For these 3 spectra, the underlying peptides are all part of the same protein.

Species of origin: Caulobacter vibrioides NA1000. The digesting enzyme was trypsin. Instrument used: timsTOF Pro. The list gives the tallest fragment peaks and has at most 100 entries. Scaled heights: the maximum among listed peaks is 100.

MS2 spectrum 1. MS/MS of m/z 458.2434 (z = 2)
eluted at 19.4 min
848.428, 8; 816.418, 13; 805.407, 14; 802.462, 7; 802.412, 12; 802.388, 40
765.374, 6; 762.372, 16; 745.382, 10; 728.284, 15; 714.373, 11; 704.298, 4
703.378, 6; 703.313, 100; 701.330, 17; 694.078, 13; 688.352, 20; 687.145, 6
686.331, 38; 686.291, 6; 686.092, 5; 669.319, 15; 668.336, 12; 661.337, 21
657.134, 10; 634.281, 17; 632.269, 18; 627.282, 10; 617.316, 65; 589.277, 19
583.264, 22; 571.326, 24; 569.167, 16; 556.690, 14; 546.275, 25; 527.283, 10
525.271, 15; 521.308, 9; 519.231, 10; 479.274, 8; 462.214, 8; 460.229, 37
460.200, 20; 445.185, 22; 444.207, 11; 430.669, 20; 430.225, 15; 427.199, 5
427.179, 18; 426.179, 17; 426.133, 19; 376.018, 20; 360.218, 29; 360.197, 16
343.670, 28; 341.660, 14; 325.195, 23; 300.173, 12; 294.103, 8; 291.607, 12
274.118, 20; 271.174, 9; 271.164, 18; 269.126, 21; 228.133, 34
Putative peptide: LGGAAWQGR
ID confidence: secure, 99%
Interpreted peaks: y5 at 617.32; y8 at 802.39; b3 at 228.13; y4 at 546.28; y6 at 688.35; y3 at 360.20; y7 at 745.38

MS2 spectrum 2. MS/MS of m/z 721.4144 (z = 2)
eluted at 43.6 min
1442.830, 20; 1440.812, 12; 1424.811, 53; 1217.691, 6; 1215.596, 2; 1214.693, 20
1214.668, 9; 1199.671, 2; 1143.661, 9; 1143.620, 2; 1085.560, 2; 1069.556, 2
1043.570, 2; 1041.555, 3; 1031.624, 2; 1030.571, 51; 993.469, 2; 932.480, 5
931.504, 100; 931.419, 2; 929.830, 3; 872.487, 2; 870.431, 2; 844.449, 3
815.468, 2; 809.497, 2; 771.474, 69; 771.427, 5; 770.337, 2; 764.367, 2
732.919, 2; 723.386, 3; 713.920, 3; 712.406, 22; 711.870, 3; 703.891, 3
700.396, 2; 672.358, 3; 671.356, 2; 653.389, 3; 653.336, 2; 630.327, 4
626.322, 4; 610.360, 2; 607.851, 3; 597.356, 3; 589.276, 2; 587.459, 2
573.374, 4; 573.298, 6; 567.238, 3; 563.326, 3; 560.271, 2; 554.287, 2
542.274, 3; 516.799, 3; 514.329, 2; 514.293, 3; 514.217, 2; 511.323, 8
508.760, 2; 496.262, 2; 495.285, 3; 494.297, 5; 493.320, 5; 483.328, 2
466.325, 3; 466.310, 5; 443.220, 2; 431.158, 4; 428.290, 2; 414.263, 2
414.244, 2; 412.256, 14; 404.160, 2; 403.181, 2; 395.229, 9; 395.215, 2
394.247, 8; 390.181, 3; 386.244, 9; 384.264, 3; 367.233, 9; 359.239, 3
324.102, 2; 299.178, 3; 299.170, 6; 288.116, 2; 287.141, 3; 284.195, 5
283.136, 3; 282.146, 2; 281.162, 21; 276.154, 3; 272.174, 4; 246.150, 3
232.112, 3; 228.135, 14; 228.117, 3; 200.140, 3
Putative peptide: QVAIVC[Carbamidomethyl]PTTLLAR
ID confidence: secure, 99%
Interpreted peaks: y8 at 931.50; y7 at 771.47; y9 at 1030.57; parent-H2O^2 at 712.41; b3-H2O at 281.16; y11 at 1214.69; b2 at 228.14; b4 at 412.26; b4-NH3 at 395.23; y7^2 at 386.24; y10 at 1143.66; b5 at 511.32; b4-H2O at 394.25; b3 at 299.17; b5-NH3 at 494.30; b5-H2O at 493.32; internal-VAI at 284.20; y5 at 573.37; a2 at 200.14; a4 at 384.26; y3 at 359.24; y11^2 at 607.85; y10-H2O^2 at 563.33; b6 at 671.36; b3-NH3 at 282.15; a5 at 483.33

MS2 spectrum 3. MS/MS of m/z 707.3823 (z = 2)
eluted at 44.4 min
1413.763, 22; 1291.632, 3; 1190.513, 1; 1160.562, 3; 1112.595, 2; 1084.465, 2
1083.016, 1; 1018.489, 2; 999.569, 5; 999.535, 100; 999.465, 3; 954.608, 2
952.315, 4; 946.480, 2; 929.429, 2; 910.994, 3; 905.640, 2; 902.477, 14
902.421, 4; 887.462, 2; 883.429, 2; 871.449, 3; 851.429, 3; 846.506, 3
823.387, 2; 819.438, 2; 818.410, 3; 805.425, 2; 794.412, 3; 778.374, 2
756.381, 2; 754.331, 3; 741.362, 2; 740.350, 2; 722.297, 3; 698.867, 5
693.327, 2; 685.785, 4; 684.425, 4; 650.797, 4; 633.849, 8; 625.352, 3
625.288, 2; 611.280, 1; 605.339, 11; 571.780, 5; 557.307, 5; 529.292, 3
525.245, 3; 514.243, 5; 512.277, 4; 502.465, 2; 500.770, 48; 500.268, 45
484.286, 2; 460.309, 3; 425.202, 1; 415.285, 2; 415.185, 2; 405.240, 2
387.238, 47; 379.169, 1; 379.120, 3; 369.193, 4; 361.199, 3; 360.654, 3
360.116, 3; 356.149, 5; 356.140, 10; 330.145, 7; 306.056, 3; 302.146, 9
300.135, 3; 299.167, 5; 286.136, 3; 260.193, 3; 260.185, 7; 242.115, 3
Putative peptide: FGPLPPETDSLLK
ID confidence: secure, 99%
Interpreted peaks: y9 at 999.54; y9^2 13C at 500.77; y9^2 at 500.27; y8 at 902.48; y11^2 at 605.34; b3 at 302.15; y12^2 at 633.85; parent-NH3^2 at 698.87; b5 at 512.28; y4 at 460.31; y2 at 260.19; y10 at 1112.60; y7 at 805.43; a5 at 484.29; internal-PPET at 425.20

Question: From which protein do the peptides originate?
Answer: Transcription-repair-coupling factor (mfd, A0A0H3C9F5).

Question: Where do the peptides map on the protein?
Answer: LGGAAWQGR (551-559), QVAIVCPTTLLAR (657-669), FGPLPPETDSLLK (1057-1069).

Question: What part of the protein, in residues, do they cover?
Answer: Sequence coverage is 3% (35 of 1155 residues).